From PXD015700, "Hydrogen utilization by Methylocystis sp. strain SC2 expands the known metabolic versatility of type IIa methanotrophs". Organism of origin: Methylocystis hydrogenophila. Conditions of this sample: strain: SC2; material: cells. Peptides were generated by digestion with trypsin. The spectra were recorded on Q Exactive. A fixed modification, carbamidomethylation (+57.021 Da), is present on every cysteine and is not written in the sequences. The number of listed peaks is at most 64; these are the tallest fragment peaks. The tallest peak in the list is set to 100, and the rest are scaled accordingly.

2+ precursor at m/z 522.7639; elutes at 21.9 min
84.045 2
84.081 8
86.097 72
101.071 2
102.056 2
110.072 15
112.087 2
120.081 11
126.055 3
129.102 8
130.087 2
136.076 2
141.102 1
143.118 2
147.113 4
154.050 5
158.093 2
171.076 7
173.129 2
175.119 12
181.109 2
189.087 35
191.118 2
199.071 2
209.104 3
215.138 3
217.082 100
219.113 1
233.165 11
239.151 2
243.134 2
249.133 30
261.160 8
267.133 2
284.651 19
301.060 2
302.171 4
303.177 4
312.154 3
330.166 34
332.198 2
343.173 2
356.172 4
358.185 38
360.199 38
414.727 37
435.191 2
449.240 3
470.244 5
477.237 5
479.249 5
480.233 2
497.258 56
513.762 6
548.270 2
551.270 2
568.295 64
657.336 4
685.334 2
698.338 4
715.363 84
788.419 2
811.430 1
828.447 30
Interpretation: SEIFAHGGAR
Match confidence: 0.99
Mods: none | Precursor error: -1.5 ppm | Neutral mass: 1043.513 Da | Order taken from the database: G8-A9
Ion assignments: 175.119 -> y1 +R | 303.177 -> y3 +GA | 360.199 -> y4 +G | 497.258 -> y5 +H | 249.133 -> y5^2+ | 568.295 -> y6 +A | 284.651 -> y6^2+ | 715.363 -> y7 +F | 358.185 -> y7^2+ | 828.447 -> y8 +I | 414.727 -> y8^2+ | 479.249 -> y9^2+ +E | 217.082 -> b2 +SE | 330.166 -> b3 +I | 477.237 -> b4 +F | 548.270 -> b5 +A | 685.334 -> b6 +H | 158.093 -> y1-NH3 | 480.233 -> y5-NH3 | 551.270 -> y6-NH3 | 698.338 -> y7-NH3 | 470.244 -> y9-H2O^2+ | 199.071 -> b2-H2O | 312.154 -> b3-H2O | 189.087 -> a2 | 302.171 -> a3 | 449.240 -> a4 | 657.336 -> a6 | 513.762 -> prec-H2O^2+ | 181.109 -> int(AH-CO) | 191.118 -> int(FA-CO) | 209.104 -> int(AH) | 215.138 -> int(EI-CO) | 219.113 -> int(FA) | 233.165 -> int(IF-CO) | 243.134 -> int(EI) | 261.160 -> int(IF) | 332.198 -> int(IFA) | 356.172 -> int(FAH) | 84.045 -> imm. E-H2O | 86.097 -> imm. L/I | 102.056 -> imm. E | 110.072 -> imm. H | 112.087 -> imm. R-NH3 | 120.081 -> imm. F